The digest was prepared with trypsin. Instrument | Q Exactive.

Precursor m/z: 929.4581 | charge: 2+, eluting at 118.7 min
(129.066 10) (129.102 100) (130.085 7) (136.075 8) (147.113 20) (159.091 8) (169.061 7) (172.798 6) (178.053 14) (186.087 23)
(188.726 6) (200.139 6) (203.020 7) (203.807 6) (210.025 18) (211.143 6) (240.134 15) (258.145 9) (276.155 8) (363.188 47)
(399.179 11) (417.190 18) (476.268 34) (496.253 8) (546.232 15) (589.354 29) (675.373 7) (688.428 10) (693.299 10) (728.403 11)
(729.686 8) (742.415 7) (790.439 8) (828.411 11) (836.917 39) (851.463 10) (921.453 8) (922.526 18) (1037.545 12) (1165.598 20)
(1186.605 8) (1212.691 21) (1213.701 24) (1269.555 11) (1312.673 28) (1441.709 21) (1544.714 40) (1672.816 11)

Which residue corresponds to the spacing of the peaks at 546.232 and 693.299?
The residue matching the gap of 147.067 is phenylalanine (F), residue mass 147.068.

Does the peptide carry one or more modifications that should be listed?
The answer is no.

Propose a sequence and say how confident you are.
GQKCEFQDAYVLLSEK
Certainty: very strong, 99%

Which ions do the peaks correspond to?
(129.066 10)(none) (129.102 100)(y1-H2O) (130.085 7)(y1-NH3) (136.075 8)(imm(Y)) (147.113 20)(y1) (159.091 8)(none) (169.061 7)(b2-NH3) (172.798 6)(none) (178.053 14)(none) (186.087 23)(b2)
(188.726 6)(none) (200.139 6)(none) (203.020 7)(none) (203.807 6)(none) (210.025 18)(none) (211.143 6)(none) (240.134 15)(none) (258.145 9)(y2-H2O) (276.155 8)(y2) (363.188 47)(y3)
(399.179 11)(b4-H2O) (417.190 18)(b4) (476.268 34)(y4) (496.253 8)(none) (546.232 15)(b5) (589.354 29)(y5) (675.373 7)(none) (688.428 10)(y6) (693.299 10)(b6) (728.403 11)(none)
(729.686 8)(none) (742.415 7)(none) (790.439 8)(none) (828.411 11)(y14-NH3(2+)) (836.917 39)(y14(2+)) (851.463 10)(none) (921.453 8)(none) (922.526 18)(y8) (1037.545 12)(y9) (1165.598 20)(y10)
(1186.605 8)(none) (1212.691 21)(none) (1213.701 24)(none) (1269.555 11)(b11) (1312.673 28)(y11) (1441.709 21)(y12) (1544.714 40)(y13) (1672.816 11)(y14)